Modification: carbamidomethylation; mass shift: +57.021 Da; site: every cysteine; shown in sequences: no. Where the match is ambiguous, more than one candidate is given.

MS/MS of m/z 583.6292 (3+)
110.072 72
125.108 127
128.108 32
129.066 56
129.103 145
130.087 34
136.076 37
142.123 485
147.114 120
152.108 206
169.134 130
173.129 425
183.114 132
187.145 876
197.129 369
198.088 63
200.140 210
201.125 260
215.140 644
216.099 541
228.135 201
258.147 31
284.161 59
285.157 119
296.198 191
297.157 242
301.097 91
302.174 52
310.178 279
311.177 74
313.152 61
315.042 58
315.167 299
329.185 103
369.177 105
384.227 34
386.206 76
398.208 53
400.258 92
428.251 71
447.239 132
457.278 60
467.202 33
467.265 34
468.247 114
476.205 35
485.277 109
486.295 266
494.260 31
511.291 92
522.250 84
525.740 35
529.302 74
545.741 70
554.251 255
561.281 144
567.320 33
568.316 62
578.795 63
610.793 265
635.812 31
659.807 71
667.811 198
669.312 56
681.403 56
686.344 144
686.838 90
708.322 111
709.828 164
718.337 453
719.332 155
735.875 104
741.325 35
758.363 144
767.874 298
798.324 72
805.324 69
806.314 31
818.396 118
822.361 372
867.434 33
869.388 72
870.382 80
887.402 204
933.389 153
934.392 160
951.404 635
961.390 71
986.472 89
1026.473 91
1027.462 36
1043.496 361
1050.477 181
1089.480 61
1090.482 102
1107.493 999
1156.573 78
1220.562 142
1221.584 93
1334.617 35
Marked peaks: 147.114 = y1 +K; 310.178 = y2 +Y; 447.239 = y3 +H; 561.281 = y4 +N; 708.322 = y5 +M(+15.99); 822.361 = y6 +N; 951.404 = y7 +E; 476.205 = y7²⁺; 1050.477 = y8 +V; 525.740 = y8²⁺; 1107.493 = y9 +G; 554.251 = y9²⁺; 610.793 = y10²⁺ +L; 1334.617 = y11 +N; 667.811 = y11²⁺; 718.337 = y12²⁺ +T; 767.874 = y13²⁺ +V; 818.396 = y14²⁺ +T; 215.140 = b2 +LT; 529.302 = b5 +VTN; 129.103 = y1-H2O; 130.087 = y1-NH3; 758.363 = y6-CH4SO; 887.402 = y7-CH4SO; 933.389 = y7-H2O; 467.202 = y7-H2O²⁺; 986.472 = y8-CH4SO; 1043.496 = y9-CH4SO; 1089.480 = y9-H2O; 522.250 = y9-CH4SO²⁺; 545.741 = y9-NH3²⁺; 578.795 = y10-CH4SO²⁺; 635.812 = y11-CH4SO²⁺; 686.344 = y12-CH4SO²⁺; 709.828 = y12-NH3²⁺; 735.875 = y13-CH4SO²⁺; 197.129 = b2-H2O; 296.198 = b3-H2O; 511.291 = b5-H2O; 681.403 = b7-H2O; 187.145 = a2; 173.129 = TV-CO internal; 183.114 = TV-H2O internal; 198.088 = TN-H2O internal; 200.140 = NL-CO internal; 201.125 = TV internal; 216.099 = TN internal; 228.135 = NL internal; 284.161 = TVT-H2O internal; 285.157 = NLG internal; 297.157 = VTN-H2O internal; 302.174 = TVT internal; 315.167 = VTN internal; 329.185 = TNL internal; 384.227 = NLGV internal; 386.206 = TNLG internal; 428.251 = VTNL internal; 110.072 = immonium H; 136.076 = immonium Y; 934.392 = y7-H2O+i
ID: LTVTNLGVENM(+15.99)NHYK (0.99)
Mods: oxidation on M11 | Chemical formula: C75H121N21O25S | Explained intensity: 77% | Cleavages seen: 14 of 14 | Species: Homo sapiens | Precursor neutral mass: 1747.866 Da

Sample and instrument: This one is from Homo sapiens. Fragmentation technique: HCD.